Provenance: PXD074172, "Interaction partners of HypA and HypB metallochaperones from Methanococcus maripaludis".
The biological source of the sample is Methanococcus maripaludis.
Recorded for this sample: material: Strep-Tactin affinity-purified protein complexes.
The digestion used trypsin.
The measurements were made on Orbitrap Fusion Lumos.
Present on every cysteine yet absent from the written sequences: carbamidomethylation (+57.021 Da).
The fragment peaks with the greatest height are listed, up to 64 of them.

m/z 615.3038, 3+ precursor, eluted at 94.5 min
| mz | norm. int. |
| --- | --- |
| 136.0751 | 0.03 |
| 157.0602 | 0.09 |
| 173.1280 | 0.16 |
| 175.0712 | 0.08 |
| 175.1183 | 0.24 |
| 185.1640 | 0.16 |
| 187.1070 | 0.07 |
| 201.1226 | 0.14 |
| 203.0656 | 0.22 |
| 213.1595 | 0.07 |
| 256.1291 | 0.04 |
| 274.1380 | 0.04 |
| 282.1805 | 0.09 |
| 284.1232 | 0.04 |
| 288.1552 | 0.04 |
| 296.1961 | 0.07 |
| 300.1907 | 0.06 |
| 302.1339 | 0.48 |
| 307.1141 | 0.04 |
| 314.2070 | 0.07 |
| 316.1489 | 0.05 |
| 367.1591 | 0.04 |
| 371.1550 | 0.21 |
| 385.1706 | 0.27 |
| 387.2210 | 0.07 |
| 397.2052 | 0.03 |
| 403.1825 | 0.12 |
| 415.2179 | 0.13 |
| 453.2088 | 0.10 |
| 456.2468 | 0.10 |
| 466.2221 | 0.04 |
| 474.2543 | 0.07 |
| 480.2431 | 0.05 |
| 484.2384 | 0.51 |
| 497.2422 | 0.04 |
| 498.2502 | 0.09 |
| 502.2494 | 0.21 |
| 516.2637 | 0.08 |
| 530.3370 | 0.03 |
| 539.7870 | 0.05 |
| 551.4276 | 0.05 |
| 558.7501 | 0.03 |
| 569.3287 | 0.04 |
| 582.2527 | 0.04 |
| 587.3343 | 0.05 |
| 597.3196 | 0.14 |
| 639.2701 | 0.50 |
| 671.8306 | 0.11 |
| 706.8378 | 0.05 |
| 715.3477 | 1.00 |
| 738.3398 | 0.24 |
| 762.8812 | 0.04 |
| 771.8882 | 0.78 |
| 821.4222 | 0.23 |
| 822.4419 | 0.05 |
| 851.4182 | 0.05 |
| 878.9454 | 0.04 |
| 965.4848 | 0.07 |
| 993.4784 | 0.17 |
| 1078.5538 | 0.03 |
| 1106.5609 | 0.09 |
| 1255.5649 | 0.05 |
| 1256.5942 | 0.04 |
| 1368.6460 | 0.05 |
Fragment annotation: 175.1183 y1, 453.2088 y3, 582.2527 y4, 639.2701 y5, 738.3398 y6, 851.4182 y7, 558.7501 y9^2, 671.8306 y11^2, 715.3477 y12^2, 771.8882 y13^2, 821.4222 y14^2, 878.9454 y15^2, 203.0656 b2, 302.1339 b3, 415.2179 b4, 502.2494 b5, 993.4784 b9, 1106.5609 b10, 706.8378 y12-NH3^2, 762.8812 y13-H2O^2, 284.1232 b3-H2O, 397.2052 b4-H2O, 484.2384 b5-H2O, 597.3196 b6-H2O, 175.0712 a2, 274.1380 a3, 387.2210 a4, 474.2543 a5, 965.4848 a9, 173.1280 internal IS-CO, 185.1640 internal VI-CO, 201.1226 internal IS, 213.1595 internal VI, 282.1805 internal VIS-H2O, 296.1961 internal ISI-H2O, 300.1907 internal VIS, 314.2070 internal ISI, 136.0751 imm(Y)
Leading candidate: SDVISILNELVGEYDR with a sodium ion in place of a proton (+21.982 Da); the site is not settled
Posterior probability: 90%
Close rivals: n/a